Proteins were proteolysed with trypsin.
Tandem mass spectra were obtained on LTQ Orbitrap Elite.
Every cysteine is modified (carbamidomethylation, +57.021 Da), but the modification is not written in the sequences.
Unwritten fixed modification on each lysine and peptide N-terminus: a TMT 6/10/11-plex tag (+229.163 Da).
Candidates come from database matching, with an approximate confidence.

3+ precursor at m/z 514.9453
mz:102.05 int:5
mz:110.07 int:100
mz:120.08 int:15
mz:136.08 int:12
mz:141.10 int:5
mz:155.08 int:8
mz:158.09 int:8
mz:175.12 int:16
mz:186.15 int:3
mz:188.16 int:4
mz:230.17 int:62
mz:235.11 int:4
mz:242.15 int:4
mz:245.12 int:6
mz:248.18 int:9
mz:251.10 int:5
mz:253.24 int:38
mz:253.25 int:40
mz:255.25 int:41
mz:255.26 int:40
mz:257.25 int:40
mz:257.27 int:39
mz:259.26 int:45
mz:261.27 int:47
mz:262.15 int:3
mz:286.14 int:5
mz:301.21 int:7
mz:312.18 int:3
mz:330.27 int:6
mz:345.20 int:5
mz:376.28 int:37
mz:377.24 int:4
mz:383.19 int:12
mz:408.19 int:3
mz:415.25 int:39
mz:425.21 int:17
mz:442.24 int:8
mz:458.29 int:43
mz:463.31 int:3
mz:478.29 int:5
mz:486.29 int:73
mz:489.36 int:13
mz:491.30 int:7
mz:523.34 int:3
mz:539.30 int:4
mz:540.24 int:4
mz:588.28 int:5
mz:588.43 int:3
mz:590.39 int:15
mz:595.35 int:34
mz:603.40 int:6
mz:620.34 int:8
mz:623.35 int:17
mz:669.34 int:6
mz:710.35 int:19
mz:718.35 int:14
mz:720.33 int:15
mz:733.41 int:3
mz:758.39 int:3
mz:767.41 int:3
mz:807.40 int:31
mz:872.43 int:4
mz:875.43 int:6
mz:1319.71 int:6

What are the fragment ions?
y1 = 175.12 | y2 = 262.15 | y3 = 425.21 | y4 = 540.24 | y6 = 710.35 | y7 = 807.40 | b1 = 301.21 | b2 = 415.25 | b3 = 486.29 | b4 = 623.35 | b4(2+) = 312.18 | y1-17 = 158.09 | y2-17 = 245.12 | y3-17 = 408.19 | a3 = 458.29 | a4 = 595.35 | int(GLD) = 286.14 | int(PGLD) = 383.19 | imm(H) = 110.07 | imm(Y) = 136.08 | whole tag = 230.17

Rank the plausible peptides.
ANAHIPGLDYSR
Match probability: 99%

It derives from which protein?
EF-hand domain-containing protein (MGAL_10B011528, A0A8B6BJ02), residues 76 to 87 (shared; other genes: 1).

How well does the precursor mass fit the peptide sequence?
The error is -0.8 ppm relative to the theoretical m/z of 514.9457.

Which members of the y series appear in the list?
y1, y2, y3, y4, y6 and y7.

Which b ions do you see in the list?
b1, b2, b3 and b4.